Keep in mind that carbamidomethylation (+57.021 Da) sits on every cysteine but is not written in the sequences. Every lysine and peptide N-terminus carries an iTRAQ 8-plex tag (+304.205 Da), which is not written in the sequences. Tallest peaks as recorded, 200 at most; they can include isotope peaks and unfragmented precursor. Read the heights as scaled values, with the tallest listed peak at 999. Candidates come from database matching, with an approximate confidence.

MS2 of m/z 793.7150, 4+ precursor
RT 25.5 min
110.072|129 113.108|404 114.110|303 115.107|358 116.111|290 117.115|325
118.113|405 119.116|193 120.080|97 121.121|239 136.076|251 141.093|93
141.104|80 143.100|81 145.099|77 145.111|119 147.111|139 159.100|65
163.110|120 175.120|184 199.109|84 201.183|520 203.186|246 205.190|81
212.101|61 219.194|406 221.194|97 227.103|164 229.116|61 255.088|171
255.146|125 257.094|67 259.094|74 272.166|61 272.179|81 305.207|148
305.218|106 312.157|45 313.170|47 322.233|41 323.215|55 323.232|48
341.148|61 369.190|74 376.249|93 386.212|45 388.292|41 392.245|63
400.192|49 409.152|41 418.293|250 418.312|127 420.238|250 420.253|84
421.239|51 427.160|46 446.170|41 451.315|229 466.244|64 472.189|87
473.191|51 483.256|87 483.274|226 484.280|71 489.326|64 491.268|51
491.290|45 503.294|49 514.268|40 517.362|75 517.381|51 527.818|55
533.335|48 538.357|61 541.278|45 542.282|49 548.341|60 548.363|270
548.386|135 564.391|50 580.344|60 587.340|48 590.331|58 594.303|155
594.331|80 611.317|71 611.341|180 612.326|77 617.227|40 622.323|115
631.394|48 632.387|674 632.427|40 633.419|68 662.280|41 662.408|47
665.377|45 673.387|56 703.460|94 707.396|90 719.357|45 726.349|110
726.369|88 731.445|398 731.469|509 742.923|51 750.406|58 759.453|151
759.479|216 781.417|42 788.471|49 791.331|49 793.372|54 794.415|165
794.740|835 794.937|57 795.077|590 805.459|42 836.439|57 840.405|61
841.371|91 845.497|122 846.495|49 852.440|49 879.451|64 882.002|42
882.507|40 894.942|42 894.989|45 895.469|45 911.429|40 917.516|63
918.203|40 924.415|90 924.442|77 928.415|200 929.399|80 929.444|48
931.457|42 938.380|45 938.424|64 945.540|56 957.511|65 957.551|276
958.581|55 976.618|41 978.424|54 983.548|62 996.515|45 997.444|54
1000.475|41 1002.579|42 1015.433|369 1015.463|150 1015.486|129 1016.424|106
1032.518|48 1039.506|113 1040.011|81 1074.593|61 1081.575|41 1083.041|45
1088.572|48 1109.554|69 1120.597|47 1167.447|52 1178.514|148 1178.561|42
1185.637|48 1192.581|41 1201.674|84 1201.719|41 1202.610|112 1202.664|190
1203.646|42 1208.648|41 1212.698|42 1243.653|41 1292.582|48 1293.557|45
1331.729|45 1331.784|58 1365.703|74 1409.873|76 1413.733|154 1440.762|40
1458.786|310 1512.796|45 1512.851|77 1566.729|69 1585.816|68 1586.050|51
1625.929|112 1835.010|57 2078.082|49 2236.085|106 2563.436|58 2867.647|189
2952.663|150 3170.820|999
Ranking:
- DAMKFPDVIHAFKPNPK (confidence 0.90)
Formula: C119[13C]28H235N35[15N]4O35S
Monoisotopic mass: 3170.8349 Da
Intensity explained: 20%
Bonds covered: 13 of 16
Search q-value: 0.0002
Taxon: Arachis hypogaea
Observed mass: 3170.831 Da
Assigned peaks:
118.113: tag reporter
113.108: tag reporter
115.107: tag reporter
117.115: tag reporter
114.110: tag reporter
116.111: tag reporter
548.363: y(2)
420.238: b(1)
121.121: tag reporter
451.315: y(1)
759.479: y(4)
119.116: tag reporter
110.072: immonium H
622.323: b(3)
1625.929: b(9)
707.396: b(7) 2+
1201.674: b(5)
594.331: a(3)
1512.851: b(8)
1409.873: y(7)
917.516: b(11) 2+
392.245: a(1)
527.818: b(4) 2+
421.239: b(1) isotope
662.408: y(3)
882.002: b(10) 2+
918.203: y(16) 3+
882.507: b(10) 2+ isotope
Likely interfering peptide: LVDVPEMNYSSDDQPNPR (3+), giving y(1) 175.120, b(4) 731.469, y(8) 928.415, y(10) 1178.514, b(9) 1365.703

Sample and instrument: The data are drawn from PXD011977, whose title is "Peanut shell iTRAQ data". Species: Arachis hypogaea. Experimental condition: run type: fraction series; material: shell; extract: high-pH reversed-phase peptide fraction; itraq channels: mixed treatment conditions. Proteins were digested with trypsin. Instrument = TripleTOF 5600.